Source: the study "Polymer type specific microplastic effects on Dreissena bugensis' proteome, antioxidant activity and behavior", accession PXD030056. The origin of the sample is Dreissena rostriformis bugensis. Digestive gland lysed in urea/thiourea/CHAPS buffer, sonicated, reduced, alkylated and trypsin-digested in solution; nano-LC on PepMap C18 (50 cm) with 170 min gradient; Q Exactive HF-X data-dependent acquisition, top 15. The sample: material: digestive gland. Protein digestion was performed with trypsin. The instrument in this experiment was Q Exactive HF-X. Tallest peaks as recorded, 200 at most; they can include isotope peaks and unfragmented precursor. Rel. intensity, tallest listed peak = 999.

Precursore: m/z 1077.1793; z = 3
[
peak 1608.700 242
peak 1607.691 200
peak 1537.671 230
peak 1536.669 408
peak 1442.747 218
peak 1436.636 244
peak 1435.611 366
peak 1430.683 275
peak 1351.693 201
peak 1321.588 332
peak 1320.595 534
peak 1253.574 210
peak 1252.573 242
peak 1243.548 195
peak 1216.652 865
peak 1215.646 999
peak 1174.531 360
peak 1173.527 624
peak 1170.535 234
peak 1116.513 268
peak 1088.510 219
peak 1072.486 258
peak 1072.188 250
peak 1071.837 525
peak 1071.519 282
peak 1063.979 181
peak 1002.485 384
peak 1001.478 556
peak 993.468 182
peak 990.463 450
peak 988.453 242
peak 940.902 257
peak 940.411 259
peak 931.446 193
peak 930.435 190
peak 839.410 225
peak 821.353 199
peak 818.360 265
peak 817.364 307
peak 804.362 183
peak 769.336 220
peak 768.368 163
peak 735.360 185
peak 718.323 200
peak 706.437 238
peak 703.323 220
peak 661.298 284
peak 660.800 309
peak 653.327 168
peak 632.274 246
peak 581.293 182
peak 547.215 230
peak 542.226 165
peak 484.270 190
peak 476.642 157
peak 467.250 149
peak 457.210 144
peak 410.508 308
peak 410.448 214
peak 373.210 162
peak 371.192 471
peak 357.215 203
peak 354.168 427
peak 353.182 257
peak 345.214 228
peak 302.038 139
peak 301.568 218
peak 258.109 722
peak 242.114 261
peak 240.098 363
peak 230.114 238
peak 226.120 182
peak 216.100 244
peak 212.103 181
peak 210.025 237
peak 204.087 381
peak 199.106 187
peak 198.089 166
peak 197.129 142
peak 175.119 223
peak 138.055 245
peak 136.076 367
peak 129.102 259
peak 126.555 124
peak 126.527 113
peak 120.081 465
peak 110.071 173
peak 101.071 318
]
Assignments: 101.071 a1, 110.071 immonium H, 120.081 immonium F, 136.076 immonium Y, 230.114 a2, 240.098 b2-H2O, 258.109 b2, 353.182 b3-H2O, 354.168 b3-NH3, 357.215 int. LDK, 371.192 b3, 457.210 y7-NH3^2, 467.250 b4-NH3, 484.270 b4, 547.215 y4, 581.293 b5-H2O, 660.800 y11^2, 661.298 y11^2 iso1, 703.323 y5, 718.323 y12^2, 804.362 y14^2, 817.364 y6, 818.360 y6 iso1, 930.435 y7, 931.446 y7 iso1, 940.411 y17^2, 988.453 b8-NH3, 1001.478 y8, 1002.485 y8 iso1, 1071.519 precursor-NH3^3, 1116.513 y9, 1170.535 y21^2, 1173.527 y10, 1174.531 y10 iso1, 1243.548 y22-NH3^2, 1320.595 y11, 1321.588 y11 iso1, 1435.611 y12, 1536.669 y13, 1537.671 y13 iso1, 1607.691 y14, 1608.700 y14 iso1
Call: QEILDKYDVFVGSQATDFGDALNRHDEF (99%)
Elemental formula: C143H209N37O49; Monoisotopic mass: 3228.5000 Da; Precursor error: +5.0 ppm; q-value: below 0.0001; Protein match: Reticulocalbin-3 (DPMN_033886, A0A9D4M4L9); Protein positions: 286-313; Measured neutral mass: 3228.516 Da